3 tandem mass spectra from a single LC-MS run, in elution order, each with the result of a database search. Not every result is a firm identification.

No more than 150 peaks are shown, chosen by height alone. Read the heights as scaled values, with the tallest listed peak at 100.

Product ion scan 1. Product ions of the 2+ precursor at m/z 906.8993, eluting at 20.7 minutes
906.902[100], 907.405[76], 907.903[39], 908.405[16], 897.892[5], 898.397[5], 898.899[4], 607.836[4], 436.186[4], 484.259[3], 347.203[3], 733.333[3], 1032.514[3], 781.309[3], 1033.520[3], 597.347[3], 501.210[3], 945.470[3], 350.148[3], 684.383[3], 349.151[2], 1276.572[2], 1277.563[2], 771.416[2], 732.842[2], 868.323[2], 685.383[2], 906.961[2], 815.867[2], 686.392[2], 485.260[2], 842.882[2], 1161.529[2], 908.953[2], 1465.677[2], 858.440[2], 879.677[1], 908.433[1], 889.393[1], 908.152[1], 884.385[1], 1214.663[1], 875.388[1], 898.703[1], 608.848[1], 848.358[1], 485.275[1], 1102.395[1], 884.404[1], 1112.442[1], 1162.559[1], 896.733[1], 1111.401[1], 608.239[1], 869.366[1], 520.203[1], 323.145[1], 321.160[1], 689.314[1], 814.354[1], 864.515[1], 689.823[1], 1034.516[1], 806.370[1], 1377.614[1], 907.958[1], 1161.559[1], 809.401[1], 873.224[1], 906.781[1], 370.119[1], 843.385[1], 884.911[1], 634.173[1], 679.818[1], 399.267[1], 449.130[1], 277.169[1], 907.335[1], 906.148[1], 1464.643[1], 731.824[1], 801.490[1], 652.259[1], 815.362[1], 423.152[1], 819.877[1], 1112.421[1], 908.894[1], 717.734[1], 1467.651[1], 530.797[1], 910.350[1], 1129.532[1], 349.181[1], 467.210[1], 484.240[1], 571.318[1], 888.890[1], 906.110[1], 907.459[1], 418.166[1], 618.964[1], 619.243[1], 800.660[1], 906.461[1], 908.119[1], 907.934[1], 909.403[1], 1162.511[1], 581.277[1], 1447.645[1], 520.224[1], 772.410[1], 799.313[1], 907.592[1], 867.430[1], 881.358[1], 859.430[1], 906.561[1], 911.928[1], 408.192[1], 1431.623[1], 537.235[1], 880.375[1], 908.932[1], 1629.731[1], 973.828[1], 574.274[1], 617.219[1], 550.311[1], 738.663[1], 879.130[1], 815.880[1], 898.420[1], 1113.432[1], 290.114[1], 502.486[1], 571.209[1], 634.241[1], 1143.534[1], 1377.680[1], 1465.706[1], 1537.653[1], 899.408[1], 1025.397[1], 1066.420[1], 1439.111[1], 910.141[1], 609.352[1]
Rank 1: [Carbamidomethyl]-AGYSTDESSSSSLHATR
Posterior probability: 90%
Ions assigned: 321.160 a3 | 347.203 y3 | 349.151 b3 | 418.166 b4-H2O | 436.186 b4 | 484.259 y4 | 485.260 y4 M+1 | 537.235 b5 | 581.277 y11++ | 597.347 y5 | 634.241 b6-H2O | 652.259 b6 | 684.383 y6 | 685.383 y6 M+1 | 686.392 y6 M+2 | 689.314 y13++ | 732.842 y14++ | 771.416 y7 | 781.309 b7 | 814.354 y15++ | 842.882 y16++ | 843.385 y16++ M+1 | 858.440 y8 | 868.323 b8 | 897.892 prec-H2O++ | 898.397 prec-H2O++ M+1 | 898.899 prec-H2O++ M+2 | 899.408 prec-H2O++ M+3 | 906.902 prec++ | 907.405 prec++ M+1 | 907.903 prec++ M+2 | 945.470 y9 | 1032.514 y10 | 1033.520 y10 M+1 | 1034.516 y10 M+2 | 1111.401 b11-H2O | 1143.534 y11-H2O | 1161.559 y11 | 1162.559 y11 M+1 | 1276.572 y12 | 1377.614 y13 | 1447.645 y14-NH3 | 1464.643 y14 | 1537.653 b15

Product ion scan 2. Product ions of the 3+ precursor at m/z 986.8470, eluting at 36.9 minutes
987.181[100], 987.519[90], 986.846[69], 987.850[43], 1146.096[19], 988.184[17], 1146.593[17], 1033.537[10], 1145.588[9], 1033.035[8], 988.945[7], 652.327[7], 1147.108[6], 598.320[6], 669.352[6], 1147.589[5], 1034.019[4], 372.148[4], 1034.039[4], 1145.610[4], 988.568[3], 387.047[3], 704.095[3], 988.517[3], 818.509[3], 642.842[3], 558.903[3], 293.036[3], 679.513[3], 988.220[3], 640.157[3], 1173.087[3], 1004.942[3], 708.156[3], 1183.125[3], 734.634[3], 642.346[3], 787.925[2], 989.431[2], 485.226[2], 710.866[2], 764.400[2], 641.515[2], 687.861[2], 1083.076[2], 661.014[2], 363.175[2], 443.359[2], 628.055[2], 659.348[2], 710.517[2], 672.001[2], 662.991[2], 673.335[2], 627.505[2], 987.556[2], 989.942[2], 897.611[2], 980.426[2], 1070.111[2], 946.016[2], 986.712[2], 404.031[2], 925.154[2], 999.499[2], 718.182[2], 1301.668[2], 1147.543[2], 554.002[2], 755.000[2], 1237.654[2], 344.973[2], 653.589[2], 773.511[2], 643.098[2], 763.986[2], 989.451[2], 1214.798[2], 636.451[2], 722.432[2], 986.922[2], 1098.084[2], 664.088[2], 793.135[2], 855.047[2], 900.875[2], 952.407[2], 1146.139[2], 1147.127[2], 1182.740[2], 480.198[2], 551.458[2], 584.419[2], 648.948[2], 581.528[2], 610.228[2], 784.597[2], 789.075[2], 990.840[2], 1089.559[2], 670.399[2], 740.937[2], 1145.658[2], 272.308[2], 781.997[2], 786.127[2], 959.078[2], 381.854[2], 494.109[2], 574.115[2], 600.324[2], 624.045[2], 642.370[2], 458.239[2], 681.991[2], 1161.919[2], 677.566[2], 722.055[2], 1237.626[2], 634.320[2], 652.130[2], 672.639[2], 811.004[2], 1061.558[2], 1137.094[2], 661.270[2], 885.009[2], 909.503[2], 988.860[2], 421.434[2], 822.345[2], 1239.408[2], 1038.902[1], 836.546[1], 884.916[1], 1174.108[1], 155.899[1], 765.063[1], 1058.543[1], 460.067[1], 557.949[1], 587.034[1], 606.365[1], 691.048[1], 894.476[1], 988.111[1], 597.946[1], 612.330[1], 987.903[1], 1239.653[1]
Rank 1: [Carbamidomethyl]-GAEGILAPQPPPPQQHQERPGAAAIGSAR
Posterior probability: 30%
Ions assigned: 372.148 b4 | 485.226 b5 | 598.320 b6 | 642.346 y13++ | 642.842 y13++ M+1 | 669.352 b7 | 710.866 y14++ | 894.476 b9 | 925.154 y27+++ | 986.846 prec+++ | 987.181 prec+++ M+1 | 987.519 prec+++ M+2 | 987.850 prec+++ M+3 | 1033.035 y20++ | 1033.537 y20++ M+1 | 1034.039 y20++ M+2 | 1137.094 y22-NH3++ | 1145.588 y22++ | 1146.096 y22++ M+1 | 1146.593 y22++ M+2 | 1237.654 y24++

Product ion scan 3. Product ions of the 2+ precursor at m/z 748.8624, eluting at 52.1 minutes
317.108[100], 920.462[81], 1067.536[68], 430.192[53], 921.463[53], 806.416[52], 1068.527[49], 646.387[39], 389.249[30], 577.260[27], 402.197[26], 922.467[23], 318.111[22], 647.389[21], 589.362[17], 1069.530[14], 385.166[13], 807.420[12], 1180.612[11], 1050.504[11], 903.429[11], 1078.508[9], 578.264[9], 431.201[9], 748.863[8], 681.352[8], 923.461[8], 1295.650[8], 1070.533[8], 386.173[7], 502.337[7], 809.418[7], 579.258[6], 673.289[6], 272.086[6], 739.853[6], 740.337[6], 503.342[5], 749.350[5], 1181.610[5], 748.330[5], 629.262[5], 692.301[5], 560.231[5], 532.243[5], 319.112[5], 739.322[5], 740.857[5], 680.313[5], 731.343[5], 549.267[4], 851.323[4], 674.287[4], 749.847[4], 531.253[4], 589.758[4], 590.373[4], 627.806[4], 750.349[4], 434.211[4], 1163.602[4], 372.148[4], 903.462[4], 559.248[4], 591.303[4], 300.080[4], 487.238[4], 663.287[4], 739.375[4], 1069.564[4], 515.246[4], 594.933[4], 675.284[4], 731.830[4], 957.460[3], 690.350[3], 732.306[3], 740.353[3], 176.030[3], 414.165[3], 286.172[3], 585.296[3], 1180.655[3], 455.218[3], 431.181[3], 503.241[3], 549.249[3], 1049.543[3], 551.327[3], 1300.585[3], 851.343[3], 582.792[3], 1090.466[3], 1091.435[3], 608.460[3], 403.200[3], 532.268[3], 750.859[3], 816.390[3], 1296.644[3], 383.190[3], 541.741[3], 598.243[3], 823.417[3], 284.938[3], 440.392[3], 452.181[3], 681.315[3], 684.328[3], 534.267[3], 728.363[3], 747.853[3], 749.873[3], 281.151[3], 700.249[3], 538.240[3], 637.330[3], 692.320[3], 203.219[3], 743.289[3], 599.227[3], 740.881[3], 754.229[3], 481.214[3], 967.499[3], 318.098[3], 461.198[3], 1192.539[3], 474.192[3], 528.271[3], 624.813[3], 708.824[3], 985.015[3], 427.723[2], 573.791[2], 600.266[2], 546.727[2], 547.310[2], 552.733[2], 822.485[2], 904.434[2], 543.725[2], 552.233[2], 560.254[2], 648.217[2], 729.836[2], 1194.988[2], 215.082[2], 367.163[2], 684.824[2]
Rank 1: [Carbamidomethyl]-SGDLFNC[Carbamidomethyl]GSLTIR
Posterior probability: 75%
Ions assigned: 317.108 b3 | 318.111 b3 M+1 | 319.112 b3 M+2 | 389.249 y3 | 402.197 a4 | 403.200 a4 M+1 | 430.192 b4 | 502.337 y4 | 534.267 y9++ | 549.267 a5 | 559.248 b5-H2O | 560.254 b5-H2O M+1 | 577.260 b5 | 578.264 b5 M+1 | 589.362 y5 | 646.387 y6 | 647.389 y6 M+1 | 673.289 b6-H2O | 674.287 b6-H2O M+1 | 739.853 prec-H2O++ | 740.337 prec-NH3++ | 740.353 prec-H2O++ M+1 | 740.857 prec-H2O++ M+2 | 748.863 prec++ | 806.416 y7 | 807.420 y7 M+1 | 851.343 b7 | 903.429 y8-NH3 | 904.434 y8-NH3 M+1 | 920.462 y8 | 921.463 y8 M+1 | 922.467 y8 M+2 | 1050.504 y9-NH3 | 1067.536 y9 | 1090.466 b10-H2O | 1091.435 b10-NH3 | 1163.602 y10-NH3 | 1180.612 y10 | 1181.610 y10 M+1 | 1295.650 y11 | 1296.644 y11 M+1

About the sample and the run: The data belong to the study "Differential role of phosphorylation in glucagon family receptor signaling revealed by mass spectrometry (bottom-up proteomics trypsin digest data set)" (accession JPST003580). Sample species: Homo sapiens. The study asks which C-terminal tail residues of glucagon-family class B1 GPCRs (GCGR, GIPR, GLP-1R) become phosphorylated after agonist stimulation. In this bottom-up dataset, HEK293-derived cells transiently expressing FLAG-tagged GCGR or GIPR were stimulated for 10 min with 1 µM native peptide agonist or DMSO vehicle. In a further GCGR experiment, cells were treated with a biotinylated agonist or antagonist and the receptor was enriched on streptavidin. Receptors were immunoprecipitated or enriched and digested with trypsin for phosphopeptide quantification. Experimental condition: strain: FreeStyle 293-F; material: cells; treatment: biotinylated GCGR agonist; dose: 1 µM; time: 10 min. Digestion of the proteins employed trypsin.